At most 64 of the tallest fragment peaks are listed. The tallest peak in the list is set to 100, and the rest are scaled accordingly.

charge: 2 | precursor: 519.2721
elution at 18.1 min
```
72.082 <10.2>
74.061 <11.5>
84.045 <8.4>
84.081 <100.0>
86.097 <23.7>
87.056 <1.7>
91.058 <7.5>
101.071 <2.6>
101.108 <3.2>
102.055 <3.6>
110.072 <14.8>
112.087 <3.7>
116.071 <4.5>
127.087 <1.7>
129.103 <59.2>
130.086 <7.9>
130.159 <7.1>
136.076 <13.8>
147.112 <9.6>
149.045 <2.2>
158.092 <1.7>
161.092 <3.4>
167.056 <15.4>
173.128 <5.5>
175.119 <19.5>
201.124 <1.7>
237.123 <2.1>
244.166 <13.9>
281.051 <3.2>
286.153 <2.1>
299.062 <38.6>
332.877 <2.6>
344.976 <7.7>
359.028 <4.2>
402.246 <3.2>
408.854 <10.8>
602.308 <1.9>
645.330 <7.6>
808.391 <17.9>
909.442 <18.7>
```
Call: KTYNEVQR (prob. 99%)
Modifications: none
Chemical formula: C44H72N14O15
Explained intensity: 48%
Bonds covered: 5 of 7
Precursor neutral mass: 1036.530 Da
Order not fixed by the main ion series: N4-E5, V6-Q7
Ions assigned:
* 72.082 = immonium V
* 74.061 = immonium T
* 84.045 = immonium E-H2O
* 84.081 = immonium K-NH3
* 87.056 = immonium N
* 101.071 = immonium Q
* 101.108 = a1+
* 102.055 = immonium E
* 112.087 = immonium R-NH3
* 136.076 = immonium Y
* 158.092 = y1-NH3+
* 175.119 = y1+
* 286.153 = y2-NH3+
* 402.246 = y3+
* 645.330 = y5+
* 808.391 = y6+
* 909.442 = y7+

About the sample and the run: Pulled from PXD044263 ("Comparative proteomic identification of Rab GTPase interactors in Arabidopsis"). The sample was sourced from Arabidopsis thaliana. Conditions of this sample: strain: Col-0; material: roots; treatment: naphthyl acetic acid; dose: 5 µM; time: 3 days after treatment (17 days growth); medium: 0.3x Murashige and Skoog, 1% sucrose, liquid; extract: anti-GFP co-immunoprecipitation of crosslinked microsomes. Digested with trypsin. The instrument in this experiment was Q Exactive.